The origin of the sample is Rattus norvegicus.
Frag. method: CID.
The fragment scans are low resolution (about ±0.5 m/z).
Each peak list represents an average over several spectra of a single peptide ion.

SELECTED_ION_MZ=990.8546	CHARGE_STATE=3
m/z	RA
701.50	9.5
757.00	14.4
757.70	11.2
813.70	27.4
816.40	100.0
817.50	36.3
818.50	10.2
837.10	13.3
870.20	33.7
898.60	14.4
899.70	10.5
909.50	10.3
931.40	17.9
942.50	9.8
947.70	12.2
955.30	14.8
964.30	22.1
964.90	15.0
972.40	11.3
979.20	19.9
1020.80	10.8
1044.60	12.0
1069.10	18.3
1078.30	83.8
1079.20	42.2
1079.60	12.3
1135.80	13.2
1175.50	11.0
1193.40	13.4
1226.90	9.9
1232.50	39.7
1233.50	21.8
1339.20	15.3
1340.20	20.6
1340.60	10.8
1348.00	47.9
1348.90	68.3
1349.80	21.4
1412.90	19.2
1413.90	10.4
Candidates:
1. FPIIDDKDRDLAILLGMLDPAEKDEK: 90%
Modified residues: none | Elemental formula: C132H216N32O43S | Theoretical neutral mass: 2969.5420 Da | Share of listed intensity explained: 65% | Cleavages seen: 12 of 25
Peak labels: {"y7": 816.40, "y8": 931.40, "y9": 1044.60, "y10": 1175.50, "y11": 1232.50, "y20²⁺": 1135.80, "y20³⁺": 757.70, "y21²⁺": 1193.40, "b13²⁺": 757.00, "b14²⁺": 813.70, "b15²⁺": 870.20, "b16²⁺": 898.60, "b17²⁺": 964.30, "b18²⁺": 1020.80, "b19²⁺": 1078.30, "b22²⁺": 1226.90, "b24²⁺": 1348.00, "b25²⁺": 1412.90, "b19-H2O²⁺": 1069.10, "b24-H2O²⁺": 1339.20, "y7+i": 817.50, "y11+i": 1233.50}